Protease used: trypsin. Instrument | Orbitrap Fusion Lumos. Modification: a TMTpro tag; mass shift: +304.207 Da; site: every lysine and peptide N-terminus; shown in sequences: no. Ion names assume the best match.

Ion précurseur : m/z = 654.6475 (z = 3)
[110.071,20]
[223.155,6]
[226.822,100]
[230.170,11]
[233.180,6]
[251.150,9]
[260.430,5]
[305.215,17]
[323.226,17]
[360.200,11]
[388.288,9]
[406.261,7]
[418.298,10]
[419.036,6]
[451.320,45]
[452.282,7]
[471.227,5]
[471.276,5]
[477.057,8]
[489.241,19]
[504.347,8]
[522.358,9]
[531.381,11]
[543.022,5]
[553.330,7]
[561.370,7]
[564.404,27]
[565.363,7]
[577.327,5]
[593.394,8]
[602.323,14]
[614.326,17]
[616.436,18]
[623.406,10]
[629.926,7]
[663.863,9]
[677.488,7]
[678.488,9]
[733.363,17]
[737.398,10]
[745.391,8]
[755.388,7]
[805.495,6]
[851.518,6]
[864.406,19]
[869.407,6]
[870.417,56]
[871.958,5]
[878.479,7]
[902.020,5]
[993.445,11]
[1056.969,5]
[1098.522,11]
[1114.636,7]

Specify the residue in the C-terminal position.
R, arginine.

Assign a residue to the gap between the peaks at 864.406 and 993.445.
Subtraction gives 129.039, which matches the residue mass of glutamate (E) (129.043).

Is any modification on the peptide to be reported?
No, nothing to report.

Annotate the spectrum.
{"y3": 360.20, "y4": 489.24, "y5": 602.32, "y6": 733.36, "y7": 864.41, "y8": 993.45, "b1": 406.26, "b2": 553.33, "b4": 755.39, "b5": 870.42, "b7": 1098.52, "y4-H2O": 471.23, "intact tag": 305.22}

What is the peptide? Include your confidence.
1. TFSDDVEMMLEANR, near certain, 99%

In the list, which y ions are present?
y3, y4, y5, y6, y7 and y8.

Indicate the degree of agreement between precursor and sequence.
The calculated value is m/z 654.6471, and the resulting error is +0.6 ppm.

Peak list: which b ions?
b1, b2, b4, b5 and b7.